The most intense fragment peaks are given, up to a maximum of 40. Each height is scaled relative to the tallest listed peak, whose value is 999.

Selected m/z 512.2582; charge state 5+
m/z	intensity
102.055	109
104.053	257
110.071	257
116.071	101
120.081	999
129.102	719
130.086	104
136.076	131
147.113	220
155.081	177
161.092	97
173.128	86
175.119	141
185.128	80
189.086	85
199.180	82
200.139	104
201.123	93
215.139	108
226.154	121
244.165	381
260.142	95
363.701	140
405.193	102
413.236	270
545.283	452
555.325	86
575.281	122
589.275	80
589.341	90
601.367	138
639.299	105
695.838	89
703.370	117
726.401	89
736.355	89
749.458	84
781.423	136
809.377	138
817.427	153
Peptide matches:
1. MKMPTFSTPGAKGEGPDVHMTLPK | 90%
Chemical formula: C112H181N29O33S3 | Error: +0.3 ppm | Intensity explained: 78% | Protein: Neuroblast differentiation-associated protein AHNAK (AHNAK, Q09666) | Protein positions: 631-654 | Order not fixed by the main ion series: M1-K2, M3-T5, S7-T8, P9-A11, K12-P16, M20-L22
Matched peaks:
120.08: imm. F
129.10: y1-H2O
545.28: y16(3+)
244.17: y2
413.24: y7(2+)
104.05: imm. M
110.07: imm. H
147.11: y1
155.08: int. PG
817.43: y16(2+)
363.70: y6(2+)
809.38: b16(2+)
575.28: b11(2+)
226.15: y2-H2O
102.06: imm. E
215.14: int. TL
200.14: int. AK
130.09: y1-NH3
161.09: int. ST-CO
260.14: b2
589.34: y5
726.40: y6
736.36: b6
189.09: int. ST
589.28: b5

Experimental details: Origin (species): Homo sapiens. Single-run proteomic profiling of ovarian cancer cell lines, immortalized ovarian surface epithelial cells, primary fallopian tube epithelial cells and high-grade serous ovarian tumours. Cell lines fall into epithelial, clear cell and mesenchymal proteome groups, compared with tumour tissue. Recorded for this sample: material: cell line; strain: OVCA433. Peptides were produced with trypsin as the protease. Fragmented using HCD.